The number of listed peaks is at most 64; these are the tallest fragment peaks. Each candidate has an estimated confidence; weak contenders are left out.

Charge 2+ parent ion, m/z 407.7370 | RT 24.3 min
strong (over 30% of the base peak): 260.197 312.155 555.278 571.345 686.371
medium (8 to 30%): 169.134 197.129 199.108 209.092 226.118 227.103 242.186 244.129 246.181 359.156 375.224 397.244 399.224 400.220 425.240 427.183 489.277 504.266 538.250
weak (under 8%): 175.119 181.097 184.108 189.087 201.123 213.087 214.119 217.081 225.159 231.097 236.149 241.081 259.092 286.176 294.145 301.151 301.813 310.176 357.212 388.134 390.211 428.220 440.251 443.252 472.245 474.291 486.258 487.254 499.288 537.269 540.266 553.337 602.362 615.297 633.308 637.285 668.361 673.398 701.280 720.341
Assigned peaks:
571.345,y5+
260.197,y2+
312.155,int DPV
555.278,b5+
686.371,y6+
226.118,b2-H2O+
427.183,int DPVD
244.129,b2+
375.224,y3+
227.103,b2-NH3+
425.240,int PVDL
538.250,b5-NH3+
399.224,prec-NH3++
242.186,y2-H2O+
169.134,int PV-CO
197.129,int PV
357.212,y3-H2O+
474.291,y4+
286.176,y5++
668.361,b6+
553.337,y5-H2O+
537.269,b5-H2O+
213.087,int DP
440.251,b4+
Suggested sequence: KDPVDLK
Assignment confidence: 99%
Modified residues: none; Elemental formula: C36H63N9O12; Error: -0.2 ppm; Explained intensity: 74%; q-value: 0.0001; Organism: Aquifex aeolicus; Neutral mass: 813.459 Da
Probable second peptide in the scan: AAAIVTNR, charge 2, m/z 408.24; its peaks: y1+ 175.119, b3+ 214.119, y3+ 390.211, y4+ 489.277, y5+ 602.362, y6+ 673.398

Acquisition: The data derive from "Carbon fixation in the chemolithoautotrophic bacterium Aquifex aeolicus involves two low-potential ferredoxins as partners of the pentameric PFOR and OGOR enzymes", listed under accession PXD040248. The sample was taken from Aquifex aeolicus. Conditions of this sample: strain: VF5; material: cells; medium: SME mineral medium with thiosulfate under H2/CO2; time: late exponential phase; extract: total protein extract (5% SDS), S-Trap digestion. Enzymatic digestion was performed using trypsin. Note that the data were acquired on Q Exactive with HCD fragmentation.